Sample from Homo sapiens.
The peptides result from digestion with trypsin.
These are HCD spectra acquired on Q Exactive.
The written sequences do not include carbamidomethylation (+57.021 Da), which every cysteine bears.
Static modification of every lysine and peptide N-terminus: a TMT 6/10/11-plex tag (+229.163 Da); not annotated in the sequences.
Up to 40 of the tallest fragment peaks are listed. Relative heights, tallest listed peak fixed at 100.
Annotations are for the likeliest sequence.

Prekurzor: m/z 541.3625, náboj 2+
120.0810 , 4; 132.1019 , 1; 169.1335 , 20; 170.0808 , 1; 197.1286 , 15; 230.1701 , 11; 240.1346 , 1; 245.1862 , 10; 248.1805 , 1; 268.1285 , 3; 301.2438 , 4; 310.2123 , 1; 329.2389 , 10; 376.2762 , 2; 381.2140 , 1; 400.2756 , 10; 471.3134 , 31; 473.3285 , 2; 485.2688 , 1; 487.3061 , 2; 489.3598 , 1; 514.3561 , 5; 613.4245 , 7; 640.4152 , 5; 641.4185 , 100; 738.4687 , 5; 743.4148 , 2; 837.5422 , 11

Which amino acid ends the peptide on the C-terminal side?
L/I, leucine or isoleucine.

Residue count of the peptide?
Number of residues: 9.

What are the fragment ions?
* 132.1019 = y1
* 245.1862 = y2
* 329.2389 = b1
* 400.2756 = b2
* 471.3134 = b3
* 641.4185 = b5
* 738.4687 = b6
* 837.5422 = b7
* 301.2438 = a1
* 613.4245 = a5
* 169.1335 = internal VP-CO
* 197.1286 = internal VP
* 310.2123 = internal PVI
* 230.1701 = cleaved tag

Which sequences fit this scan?
VAAAVPVII [0.99]

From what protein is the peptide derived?
Dr1-associated corepressor (DRAP1, Q14919), residues 30 to 38.

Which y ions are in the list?
y1 and y2.

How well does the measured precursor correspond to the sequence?
theoretical_mz=541.3628; error=-0.5 ppm.